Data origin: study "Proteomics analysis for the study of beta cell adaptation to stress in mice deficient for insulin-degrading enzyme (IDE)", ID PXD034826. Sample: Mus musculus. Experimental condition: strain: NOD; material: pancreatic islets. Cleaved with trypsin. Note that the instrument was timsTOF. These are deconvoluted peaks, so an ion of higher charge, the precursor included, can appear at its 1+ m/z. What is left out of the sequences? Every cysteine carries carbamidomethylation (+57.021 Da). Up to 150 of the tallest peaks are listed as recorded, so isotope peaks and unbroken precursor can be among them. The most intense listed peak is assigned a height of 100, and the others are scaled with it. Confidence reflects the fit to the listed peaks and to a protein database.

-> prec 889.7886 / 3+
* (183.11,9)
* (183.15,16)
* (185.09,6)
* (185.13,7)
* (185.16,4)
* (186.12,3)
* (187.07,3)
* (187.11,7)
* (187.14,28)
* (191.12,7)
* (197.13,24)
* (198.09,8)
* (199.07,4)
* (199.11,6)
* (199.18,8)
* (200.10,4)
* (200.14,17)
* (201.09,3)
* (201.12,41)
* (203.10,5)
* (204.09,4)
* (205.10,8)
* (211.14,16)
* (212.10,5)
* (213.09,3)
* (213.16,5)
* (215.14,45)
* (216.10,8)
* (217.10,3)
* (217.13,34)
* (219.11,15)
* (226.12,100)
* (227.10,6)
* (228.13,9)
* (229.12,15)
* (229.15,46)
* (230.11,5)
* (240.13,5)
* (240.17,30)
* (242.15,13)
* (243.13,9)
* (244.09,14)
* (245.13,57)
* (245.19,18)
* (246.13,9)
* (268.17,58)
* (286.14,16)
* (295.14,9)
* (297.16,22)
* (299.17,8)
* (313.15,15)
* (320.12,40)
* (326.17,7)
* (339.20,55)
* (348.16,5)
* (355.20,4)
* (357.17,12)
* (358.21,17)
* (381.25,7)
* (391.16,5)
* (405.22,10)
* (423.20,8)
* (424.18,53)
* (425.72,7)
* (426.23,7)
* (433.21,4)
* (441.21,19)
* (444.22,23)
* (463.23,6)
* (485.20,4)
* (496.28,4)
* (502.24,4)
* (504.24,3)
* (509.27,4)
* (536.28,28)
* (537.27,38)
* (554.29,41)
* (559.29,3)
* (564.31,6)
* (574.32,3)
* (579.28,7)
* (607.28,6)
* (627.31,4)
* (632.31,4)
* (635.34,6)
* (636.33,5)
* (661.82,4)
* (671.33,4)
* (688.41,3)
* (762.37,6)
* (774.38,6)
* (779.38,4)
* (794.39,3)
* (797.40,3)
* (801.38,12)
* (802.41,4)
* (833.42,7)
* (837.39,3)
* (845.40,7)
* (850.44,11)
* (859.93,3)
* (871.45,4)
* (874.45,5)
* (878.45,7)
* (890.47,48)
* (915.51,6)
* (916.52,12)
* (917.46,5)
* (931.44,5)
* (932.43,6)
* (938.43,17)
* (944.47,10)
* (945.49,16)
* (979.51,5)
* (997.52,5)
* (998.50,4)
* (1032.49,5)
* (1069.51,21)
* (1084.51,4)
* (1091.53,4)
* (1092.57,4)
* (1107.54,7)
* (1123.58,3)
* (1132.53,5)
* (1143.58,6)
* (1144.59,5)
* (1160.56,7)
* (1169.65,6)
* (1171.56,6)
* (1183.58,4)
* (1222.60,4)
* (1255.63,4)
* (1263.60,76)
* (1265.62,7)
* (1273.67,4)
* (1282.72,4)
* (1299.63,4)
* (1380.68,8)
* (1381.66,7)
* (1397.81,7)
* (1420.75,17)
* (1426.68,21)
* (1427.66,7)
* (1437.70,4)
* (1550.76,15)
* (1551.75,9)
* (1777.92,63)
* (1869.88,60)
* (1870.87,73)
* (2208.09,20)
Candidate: QSPQLPQAFYPVEHPVDVAFGDIL
Estimated confidence: fairly high
Molecular formula: C125H183N29O36
Calculated monoisotopic mass: 2666.3381 Da
Matched intensity: 15%
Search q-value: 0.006
Specificity: one end was not made by the enzyme
Order not shown by the fragments: Q1-S2, P6-A8, P11-V18, F20-D22
Explained peaks:
198.09,b2-H2O
199.07,b2-NH3
216.10,b2
217.10,b2 isotope
245.19,y2
295.14,b3-H2O
313.15,b3
423.20,b4-H2O
424.18,b4-NH3
441.21,b4
536.28,b5-H2O
537.27,b5-NH3
554.29,b5
564.31,y5
635.34,y6
762.37,b7-NH3
833.42,b8-NH3
850.44,b8
979.51,b9-H2O
997.52,b9
1160.56,b10